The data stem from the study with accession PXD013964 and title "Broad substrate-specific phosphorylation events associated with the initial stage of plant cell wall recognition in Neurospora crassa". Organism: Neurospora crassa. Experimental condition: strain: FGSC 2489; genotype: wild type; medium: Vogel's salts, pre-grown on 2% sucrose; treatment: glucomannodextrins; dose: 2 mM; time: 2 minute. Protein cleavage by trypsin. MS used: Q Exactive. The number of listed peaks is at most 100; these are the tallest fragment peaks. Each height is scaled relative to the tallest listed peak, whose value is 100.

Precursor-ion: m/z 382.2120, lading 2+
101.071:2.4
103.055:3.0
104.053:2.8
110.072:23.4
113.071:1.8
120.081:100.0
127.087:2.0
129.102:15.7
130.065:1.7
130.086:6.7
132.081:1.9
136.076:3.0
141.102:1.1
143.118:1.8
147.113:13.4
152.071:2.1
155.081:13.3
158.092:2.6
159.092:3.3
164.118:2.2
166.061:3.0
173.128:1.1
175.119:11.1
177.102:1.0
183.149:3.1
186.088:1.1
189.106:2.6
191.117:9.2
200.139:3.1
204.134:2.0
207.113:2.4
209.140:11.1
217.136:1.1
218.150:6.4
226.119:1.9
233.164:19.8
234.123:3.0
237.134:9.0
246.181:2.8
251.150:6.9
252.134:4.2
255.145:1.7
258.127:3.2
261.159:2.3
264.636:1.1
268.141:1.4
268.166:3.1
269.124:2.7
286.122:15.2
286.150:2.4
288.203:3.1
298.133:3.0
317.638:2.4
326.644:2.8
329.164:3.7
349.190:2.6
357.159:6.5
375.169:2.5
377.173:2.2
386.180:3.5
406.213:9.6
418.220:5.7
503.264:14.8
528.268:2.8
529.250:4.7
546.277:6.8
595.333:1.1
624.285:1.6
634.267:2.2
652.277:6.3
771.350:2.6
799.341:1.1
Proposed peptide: FLPGMAK, probability 0.99
Mods: none | Monoisotopic mass: 762.4098 Da | Precursor mass error: -0.5 ppm | Bonds covered: 5 of 6 | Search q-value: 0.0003 | Protein: glutaryl-CoA dehydrogenase (ETF) (NCU02291, Q7S579)
Annotated peaks:
147.113: y1
218.150: y2
349.190: y3
406.213: y4
503.264: y5
252.134: y5++
261.159: b2
546.277: b5
129.102: y1-H2O
130.086: y1-NH3
200.139: y2-H2O
528.268: b5-H2O
233.164: a2
127.087: int. PG-CO
155.081: int. PG
268.166: int. LPG
286.122: int. PGM
357.159: int. PGMA
104.053: imm. M
120.081: imm. F